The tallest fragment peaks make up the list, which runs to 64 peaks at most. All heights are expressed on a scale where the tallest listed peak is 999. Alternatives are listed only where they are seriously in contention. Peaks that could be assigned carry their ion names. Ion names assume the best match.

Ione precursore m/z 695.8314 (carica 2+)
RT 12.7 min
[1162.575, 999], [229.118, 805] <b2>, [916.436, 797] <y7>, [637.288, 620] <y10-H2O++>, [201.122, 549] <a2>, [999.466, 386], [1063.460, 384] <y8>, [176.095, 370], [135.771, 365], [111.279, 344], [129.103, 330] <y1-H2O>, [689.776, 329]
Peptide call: VEVM[Oxidation]DYEAYKK (prob. 90%)
Modified residues: oxidation on M4 | Molecular formula: C62H95N13O21S | Bond coverage: 3 of 10 | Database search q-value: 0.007 | Protein: Pyruvate:ferredoxin oxidoreductase (nifJ, A0A4P9C5U9) | Taxon: Eubacterium maltosivorans | Order taken from the database: V1-E2, D5-K11

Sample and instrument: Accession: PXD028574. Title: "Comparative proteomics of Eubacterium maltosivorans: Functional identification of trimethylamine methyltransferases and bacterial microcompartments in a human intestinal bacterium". Sample organism: Eubacterium maltosivorans. Sample details: material: cells; medium: basal medium with 2.5 g/L peptone and 2.5 g/L yeast extract; time: late exponential phase. Digestion protease: trypsin. The measurements used Orbitrap Exploris 480 as the mass spectrometer and HCD for fragmentation.